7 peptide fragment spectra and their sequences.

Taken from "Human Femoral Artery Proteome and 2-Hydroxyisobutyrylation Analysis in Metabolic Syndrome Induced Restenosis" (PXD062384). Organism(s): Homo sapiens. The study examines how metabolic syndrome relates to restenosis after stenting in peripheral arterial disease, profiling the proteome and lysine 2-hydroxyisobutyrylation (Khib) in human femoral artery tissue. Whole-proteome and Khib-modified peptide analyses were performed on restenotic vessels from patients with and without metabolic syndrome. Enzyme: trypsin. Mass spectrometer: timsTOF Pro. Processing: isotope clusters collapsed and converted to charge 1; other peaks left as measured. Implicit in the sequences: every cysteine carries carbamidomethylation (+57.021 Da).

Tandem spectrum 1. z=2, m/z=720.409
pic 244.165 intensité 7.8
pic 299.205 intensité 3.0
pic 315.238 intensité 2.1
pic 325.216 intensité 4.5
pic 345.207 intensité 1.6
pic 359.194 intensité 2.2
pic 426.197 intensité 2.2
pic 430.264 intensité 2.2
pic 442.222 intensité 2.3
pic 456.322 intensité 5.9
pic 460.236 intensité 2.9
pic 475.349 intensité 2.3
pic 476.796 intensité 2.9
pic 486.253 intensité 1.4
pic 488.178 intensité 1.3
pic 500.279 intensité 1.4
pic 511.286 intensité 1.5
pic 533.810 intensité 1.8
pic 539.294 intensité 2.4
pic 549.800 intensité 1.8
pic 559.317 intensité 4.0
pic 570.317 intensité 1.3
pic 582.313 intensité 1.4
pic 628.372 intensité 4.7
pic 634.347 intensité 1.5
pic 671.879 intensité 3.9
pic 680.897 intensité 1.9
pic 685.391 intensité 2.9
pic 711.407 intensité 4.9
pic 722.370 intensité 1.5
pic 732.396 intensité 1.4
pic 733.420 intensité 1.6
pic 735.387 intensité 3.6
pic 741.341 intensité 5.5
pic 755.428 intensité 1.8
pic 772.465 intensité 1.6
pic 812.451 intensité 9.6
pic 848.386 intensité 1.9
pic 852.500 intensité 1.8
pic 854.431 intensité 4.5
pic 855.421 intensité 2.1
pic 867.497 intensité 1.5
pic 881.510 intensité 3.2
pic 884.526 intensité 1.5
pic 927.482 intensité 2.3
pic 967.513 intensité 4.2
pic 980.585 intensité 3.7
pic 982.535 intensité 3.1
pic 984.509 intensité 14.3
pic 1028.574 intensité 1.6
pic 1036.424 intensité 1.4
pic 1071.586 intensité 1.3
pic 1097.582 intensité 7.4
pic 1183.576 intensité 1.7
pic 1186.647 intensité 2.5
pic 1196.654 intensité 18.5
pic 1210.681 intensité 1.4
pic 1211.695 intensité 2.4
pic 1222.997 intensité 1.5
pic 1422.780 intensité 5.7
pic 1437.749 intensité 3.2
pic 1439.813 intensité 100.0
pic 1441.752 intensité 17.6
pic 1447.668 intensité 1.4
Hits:
* KTLLGDGPVVTDPK: near certain
Formula: C64H110N16O21
From protein: Rho GDP-dissociation inhibitor 2 (ARHGDIB, P52566)
Organism: Homo sapiens
Stretches of unproven order: K1-T2, P8-V9, P13-K14
Fragment annotation: y2 (244.165), a3 (315.238), y3 (359.194), y4-H2O (442.222), b4 (456.322), y4 (460.236), y5 (559.317), b6 (628.372), b7 (685.391), p-H2O++ (711.407), y7 (755.428), y8 (812.451), b9 (881.510), y9 (927.482), b10 (980.585), y10 (984.509), y11 (1097.582), b12 (1196.654), y12 (1210.681), p (1439.813)

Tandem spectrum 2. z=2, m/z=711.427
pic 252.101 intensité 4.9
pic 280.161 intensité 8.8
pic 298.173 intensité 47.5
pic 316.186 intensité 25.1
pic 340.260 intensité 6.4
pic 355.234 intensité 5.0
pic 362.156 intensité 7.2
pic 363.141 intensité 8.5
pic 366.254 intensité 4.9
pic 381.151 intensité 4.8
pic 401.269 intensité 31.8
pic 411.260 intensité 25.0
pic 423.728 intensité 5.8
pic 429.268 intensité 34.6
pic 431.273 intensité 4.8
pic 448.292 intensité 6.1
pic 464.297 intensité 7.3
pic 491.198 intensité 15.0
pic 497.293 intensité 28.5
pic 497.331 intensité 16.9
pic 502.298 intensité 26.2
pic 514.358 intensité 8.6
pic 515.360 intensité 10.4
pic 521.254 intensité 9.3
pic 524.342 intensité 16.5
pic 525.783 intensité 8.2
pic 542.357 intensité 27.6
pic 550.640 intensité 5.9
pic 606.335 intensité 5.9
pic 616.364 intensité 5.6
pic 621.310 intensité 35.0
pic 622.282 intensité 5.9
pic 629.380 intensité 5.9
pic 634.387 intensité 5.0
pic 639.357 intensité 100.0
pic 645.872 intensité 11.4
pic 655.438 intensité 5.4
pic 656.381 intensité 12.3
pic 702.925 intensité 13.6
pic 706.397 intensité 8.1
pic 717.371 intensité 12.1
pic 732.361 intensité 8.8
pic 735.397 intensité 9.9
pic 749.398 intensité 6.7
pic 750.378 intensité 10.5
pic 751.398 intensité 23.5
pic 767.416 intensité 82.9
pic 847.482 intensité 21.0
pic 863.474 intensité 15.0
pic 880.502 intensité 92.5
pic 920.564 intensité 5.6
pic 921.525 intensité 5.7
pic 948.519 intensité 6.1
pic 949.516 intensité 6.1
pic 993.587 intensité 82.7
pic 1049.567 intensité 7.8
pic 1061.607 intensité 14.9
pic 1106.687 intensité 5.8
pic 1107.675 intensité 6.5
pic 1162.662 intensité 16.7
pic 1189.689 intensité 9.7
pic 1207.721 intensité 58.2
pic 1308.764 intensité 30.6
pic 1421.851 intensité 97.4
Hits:
* LTTLLLQHNQIK: near certain
Formula: C64H112N18O18
From protein: Leucine-rich repeat-containing protein 17 (LRRC17, Q8N6Y2)
Organism: Homo sapiens
Stretches of unproven order: N9-Q10, I11-K12
Fragment annotation: b3-H2O (298.173), b3 (316.186), int(LLL) (340.260), int(LLQ) (355.234), b4-H2O (411.260), b4 (429.268), y8++ (497.293), y4 (502.298), a5 (514.358), b5-H2O (524.342), b5 (542.357), b11-H2O++ (629.380), y5 (639.357), y11-H2O++ (645.872), b6 (655.438), p-NH3++ (702.925), y6-NH3 (750.378), y6 (767.416), y7-NH3 (863.474), y7 (880.502), b8 (920.564), y8 (993.587), y9 (1106.687), b10 (1162.662), y10-H2O (1189.689), y10 (1207.721), y11 (1308.764), p (1421.851)

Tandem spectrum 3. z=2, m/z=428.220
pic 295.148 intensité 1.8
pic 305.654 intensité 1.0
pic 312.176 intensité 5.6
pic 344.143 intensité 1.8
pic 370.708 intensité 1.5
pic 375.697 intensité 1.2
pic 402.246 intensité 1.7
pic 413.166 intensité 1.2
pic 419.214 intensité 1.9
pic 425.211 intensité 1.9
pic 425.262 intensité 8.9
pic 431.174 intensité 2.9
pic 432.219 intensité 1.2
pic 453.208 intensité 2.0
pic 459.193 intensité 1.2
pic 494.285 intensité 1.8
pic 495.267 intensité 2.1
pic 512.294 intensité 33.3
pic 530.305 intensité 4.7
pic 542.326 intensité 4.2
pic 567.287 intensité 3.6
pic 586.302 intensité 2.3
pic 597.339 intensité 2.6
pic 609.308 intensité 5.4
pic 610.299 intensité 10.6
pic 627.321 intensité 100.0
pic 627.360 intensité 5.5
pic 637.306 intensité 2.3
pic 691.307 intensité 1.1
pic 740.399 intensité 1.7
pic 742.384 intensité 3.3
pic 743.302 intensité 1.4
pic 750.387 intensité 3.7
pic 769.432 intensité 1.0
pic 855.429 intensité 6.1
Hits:
* DLDSLHR: near certain
Formula: C35H58N12O13
From protein: Thioredoxin domain-containing protein 5 (TXNDC5, Q8NBS9)
Organism: Homo sapiens
Stretches of unproven order: H6-R7
Fragment annotation: y2-NH3 (295.148), y5-NH3++ (305.654), y2 (312.176), b3 (344.143), y6++ (370.708), b4-H2O (413.166), p-H2O++ (419.214), y3 (425.262), b4 (431.174), int(DSLH) (453.208), y4-H2O (494.285), y4-NH3 (495.267), y4 (512.294), y5-H2O (609.308), y5-NH3 (610.299), y5 (627.321), y6 (740.399), p (855.429)

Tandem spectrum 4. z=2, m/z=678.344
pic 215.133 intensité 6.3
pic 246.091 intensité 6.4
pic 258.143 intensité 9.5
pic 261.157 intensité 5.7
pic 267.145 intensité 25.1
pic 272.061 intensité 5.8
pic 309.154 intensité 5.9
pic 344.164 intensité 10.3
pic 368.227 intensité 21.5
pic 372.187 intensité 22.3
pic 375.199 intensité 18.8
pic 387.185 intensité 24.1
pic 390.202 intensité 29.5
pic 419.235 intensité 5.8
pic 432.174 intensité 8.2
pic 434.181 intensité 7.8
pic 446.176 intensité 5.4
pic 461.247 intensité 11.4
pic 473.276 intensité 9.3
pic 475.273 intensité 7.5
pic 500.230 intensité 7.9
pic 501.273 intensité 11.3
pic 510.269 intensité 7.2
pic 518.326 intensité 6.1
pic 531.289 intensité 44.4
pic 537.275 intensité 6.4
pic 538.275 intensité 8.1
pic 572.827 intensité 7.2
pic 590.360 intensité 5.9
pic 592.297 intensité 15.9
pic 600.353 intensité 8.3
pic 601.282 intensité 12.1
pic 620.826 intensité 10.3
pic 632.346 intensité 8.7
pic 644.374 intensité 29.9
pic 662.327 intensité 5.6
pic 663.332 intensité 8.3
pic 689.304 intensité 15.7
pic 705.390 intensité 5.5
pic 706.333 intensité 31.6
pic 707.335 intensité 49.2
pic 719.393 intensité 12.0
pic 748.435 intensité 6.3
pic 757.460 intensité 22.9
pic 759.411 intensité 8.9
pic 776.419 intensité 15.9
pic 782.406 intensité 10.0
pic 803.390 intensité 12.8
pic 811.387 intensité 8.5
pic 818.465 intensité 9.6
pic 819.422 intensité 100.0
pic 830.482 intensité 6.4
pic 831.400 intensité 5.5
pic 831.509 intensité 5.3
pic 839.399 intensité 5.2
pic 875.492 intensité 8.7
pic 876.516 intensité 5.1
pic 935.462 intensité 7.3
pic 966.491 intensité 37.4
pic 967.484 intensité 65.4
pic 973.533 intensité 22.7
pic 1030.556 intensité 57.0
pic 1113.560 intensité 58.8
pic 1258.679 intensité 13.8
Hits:
* ELFFINMWQK: near certain
Formula: C66H94N14O15S
From protein: Integrin alpha-9 (ITGA9, Q13797)
Organism: Homo sapiens
Stretches of unproven order: E1-L2, W8-K10
Fragment annotation: y2-NH3 (258.143), b3-H2O (372.187), b3 (390.202), int(NMW) (432.174), y3 (461.247), b4 (537.275), y4 (592.297), b5-H2O (632.346), y5-NH3 (689.304), y5 (706.333), y6 (819.422), y7 (966.491), y8 (1113.560)

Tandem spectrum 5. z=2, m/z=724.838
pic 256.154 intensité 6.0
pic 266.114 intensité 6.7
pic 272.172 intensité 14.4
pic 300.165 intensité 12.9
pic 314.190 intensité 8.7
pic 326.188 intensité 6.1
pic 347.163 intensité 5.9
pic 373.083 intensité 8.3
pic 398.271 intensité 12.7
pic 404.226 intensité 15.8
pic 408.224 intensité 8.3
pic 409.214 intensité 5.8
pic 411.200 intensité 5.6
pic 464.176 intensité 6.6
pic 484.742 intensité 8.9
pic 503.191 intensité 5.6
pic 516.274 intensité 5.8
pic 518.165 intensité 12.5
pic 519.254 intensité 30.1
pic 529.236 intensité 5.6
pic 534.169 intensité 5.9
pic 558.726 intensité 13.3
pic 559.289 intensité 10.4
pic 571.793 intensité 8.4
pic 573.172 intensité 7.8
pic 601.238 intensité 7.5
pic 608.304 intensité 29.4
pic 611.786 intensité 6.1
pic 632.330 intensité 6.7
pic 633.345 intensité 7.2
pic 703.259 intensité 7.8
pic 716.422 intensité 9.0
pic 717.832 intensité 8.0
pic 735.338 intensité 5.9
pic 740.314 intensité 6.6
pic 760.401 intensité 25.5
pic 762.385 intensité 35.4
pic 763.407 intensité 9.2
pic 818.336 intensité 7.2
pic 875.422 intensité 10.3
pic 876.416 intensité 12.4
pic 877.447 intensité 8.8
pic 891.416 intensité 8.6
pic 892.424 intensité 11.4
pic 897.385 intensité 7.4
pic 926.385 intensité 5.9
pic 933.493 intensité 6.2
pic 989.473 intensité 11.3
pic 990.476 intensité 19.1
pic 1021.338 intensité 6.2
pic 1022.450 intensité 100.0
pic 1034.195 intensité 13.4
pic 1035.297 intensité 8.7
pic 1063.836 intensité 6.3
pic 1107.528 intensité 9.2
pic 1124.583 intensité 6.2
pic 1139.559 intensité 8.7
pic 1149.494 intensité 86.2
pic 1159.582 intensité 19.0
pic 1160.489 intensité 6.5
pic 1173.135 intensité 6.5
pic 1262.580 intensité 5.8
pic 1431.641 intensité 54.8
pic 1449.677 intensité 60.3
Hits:
* WLCNDQIDAGTR: very likely
Formula: C60H93N19O21S
From protein: Protein unc-45 homolog A (UNC45A, Q9H3U1)
Organism: Homo sapiens
Stretches of unproven order: A9-R12
Fragment annotation: a2 (272.172), b2 (300.165), y4 (404.226), int(LCND) (503.191), int(CNDQ) (518.165), y5 (519.254), y6 (632.330), y7 (760.401), y8 (875.422), y9 (989.473), y10 (1149.494), y11 (1262.580)

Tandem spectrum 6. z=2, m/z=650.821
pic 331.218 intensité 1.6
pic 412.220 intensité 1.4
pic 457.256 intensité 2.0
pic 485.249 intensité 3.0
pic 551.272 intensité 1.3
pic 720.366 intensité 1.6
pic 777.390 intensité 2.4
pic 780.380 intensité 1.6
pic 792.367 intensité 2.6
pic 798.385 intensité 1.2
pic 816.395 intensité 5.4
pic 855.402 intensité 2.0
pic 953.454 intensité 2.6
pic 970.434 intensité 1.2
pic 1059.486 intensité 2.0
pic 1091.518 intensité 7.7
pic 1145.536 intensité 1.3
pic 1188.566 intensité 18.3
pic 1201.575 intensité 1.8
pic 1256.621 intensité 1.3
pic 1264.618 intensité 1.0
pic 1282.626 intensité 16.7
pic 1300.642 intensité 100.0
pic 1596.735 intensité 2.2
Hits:
* VTFHPTGDDRR: very likely
Formula: C55H85N19O18
From protein: Collagen alpha-1(XII) chain (COL12A1, Q99715)
Organism: Homo sapiens
Stretches of unproven order: T2-F3, P5-D8
Fragment annotation: y2 (331.218), a4 (457.256), b4 (485.249), y7-H2O (798.385), y7 (816.395), b8 (855.402), y8 (953.454), b9 (970.434), y10 (1201.575), p (1300.642)

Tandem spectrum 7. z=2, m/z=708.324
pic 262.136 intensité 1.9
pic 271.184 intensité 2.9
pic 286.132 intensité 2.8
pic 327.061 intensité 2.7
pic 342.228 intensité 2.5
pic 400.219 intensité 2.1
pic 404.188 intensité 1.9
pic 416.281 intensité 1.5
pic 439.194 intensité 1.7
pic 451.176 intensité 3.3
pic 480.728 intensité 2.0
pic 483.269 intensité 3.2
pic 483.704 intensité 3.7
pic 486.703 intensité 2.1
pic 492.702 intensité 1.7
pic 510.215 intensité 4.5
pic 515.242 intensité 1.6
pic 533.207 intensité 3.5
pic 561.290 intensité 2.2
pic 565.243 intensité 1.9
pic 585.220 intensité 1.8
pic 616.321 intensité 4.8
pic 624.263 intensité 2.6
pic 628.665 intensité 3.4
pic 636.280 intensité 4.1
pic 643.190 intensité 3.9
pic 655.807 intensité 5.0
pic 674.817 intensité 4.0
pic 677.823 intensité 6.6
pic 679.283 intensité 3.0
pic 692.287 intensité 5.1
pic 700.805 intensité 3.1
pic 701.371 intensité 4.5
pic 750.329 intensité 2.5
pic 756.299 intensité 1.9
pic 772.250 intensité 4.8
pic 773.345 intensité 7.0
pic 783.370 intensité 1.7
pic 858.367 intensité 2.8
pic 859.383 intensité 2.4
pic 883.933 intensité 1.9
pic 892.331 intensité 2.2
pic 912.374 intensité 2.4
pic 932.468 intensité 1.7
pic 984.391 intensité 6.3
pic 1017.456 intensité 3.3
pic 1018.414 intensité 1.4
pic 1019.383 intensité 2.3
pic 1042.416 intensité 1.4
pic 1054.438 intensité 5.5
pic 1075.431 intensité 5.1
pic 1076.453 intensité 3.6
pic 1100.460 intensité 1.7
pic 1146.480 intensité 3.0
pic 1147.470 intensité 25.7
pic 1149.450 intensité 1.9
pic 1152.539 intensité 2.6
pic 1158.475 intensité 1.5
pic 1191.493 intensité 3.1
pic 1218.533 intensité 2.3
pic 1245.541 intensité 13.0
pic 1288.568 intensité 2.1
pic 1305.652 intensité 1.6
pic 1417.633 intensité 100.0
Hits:
* VAVAGCCHGELDK: very likely
Formula: C57H94N18O20S2
From protein: Lariat debranching enzyme (DBR1, Q9UK59)
Organism: Homo sapiens
Stretches of unproven order: V1-A2, C7-H8, E10-L11, D12-K13
Fragment annotation: y2 (262.136), y5 (561.290), y7 (858.367), b9 (912.374), y8 (1018.414), y9 (1075.431), y10 (1146.480), y11 (1245.541)